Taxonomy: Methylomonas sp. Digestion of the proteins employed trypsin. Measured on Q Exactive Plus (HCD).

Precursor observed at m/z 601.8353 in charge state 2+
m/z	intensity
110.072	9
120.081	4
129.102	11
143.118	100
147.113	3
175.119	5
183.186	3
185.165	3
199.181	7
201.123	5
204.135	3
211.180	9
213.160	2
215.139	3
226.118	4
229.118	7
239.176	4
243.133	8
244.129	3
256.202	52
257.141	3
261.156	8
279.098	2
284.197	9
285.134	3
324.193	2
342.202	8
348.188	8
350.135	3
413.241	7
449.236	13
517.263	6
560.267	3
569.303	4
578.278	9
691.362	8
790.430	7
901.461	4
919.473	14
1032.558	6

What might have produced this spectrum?
  [+57.0215]-LLEVIETSNK, probability 85%
  something unlisted, probability 15%

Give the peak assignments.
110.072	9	n/a
120.081	4	n/a
129.102	11	y1-H2O
143.118	100	a1
147.113	3	y1
175.119	5	n/a
183.186	3	n/a
185.165	3	int(VI-CO)
199.181	7	n/a
201.123	5	int(EV-CO)
204.135	3	n/a
211.180	9	n/a
213.160	2	int(VI)
215.139	3	int(LE-CO)
226.118	4	n/a
229.118	7	int(EV)
239.176	4	n/a
243.133	8	int(LE)
244.129	3	y2-NH3
256.202	52	a2
257.141	3	n/a
261.156	8	y2
279.098	2	n/a
284.197	9	b2
285.134	3	n/a
324.193	2	int(LEV-H2O)
342.202	8	int(LEV)
348.188	8	y3
350.135	3	n/a
413.241	7	b3
449.236	13	y4
517.263	6	n/a
560.267	3	y5-H2O
569.303	4	n/a
578.278	9	y5
691.362	8	y6
790.430	7	y7
901.461	4	y8-H2O
919.473	14	y8
1032.558	6	y9

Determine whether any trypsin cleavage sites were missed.
No.

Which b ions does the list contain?
b2 and b3.

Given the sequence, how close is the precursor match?
With a calculated m/z of 601.8350, the error comes to +0.5 ppm.

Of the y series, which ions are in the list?
y1, y2, y3, y4, y5, y6, y7, y8 and y9.